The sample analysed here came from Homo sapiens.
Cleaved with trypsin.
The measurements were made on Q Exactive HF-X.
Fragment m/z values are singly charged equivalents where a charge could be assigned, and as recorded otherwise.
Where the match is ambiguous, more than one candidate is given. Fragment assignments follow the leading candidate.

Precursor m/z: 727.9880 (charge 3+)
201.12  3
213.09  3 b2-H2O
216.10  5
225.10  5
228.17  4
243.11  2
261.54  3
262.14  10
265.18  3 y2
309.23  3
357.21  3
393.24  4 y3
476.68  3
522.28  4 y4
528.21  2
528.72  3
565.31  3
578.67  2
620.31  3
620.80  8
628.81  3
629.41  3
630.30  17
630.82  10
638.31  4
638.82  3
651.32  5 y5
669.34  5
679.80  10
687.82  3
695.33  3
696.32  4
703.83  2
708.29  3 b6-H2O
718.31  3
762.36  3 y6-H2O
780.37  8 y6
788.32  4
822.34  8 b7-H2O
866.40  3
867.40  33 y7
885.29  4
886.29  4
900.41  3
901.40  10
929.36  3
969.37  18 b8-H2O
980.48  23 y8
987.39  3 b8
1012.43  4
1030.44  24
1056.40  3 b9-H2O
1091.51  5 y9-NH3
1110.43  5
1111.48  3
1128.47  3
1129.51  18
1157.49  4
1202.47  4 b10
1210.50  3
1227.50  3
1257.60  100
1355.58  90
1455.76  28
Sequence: ETQTHENM[Oxidation]SQLSEEEQNK[Label:2H(4)] (prob. 90%)
Modifications: oxidation on M8 and a SILAC label on K18 | Elemental formula: C85H132[2H]4N26O39S | Theoretical neutral mass: 2180.9430 Da | Mass error: -0.4 ppm | Protein: Kanadaptin (SLC4A1AP, Q9BWU0) | Protein positions: 647-664 | Measured neutral mass: 2180.942 Da | Residues the ladder does not order: E1-M8, S9-Q10, N17-K18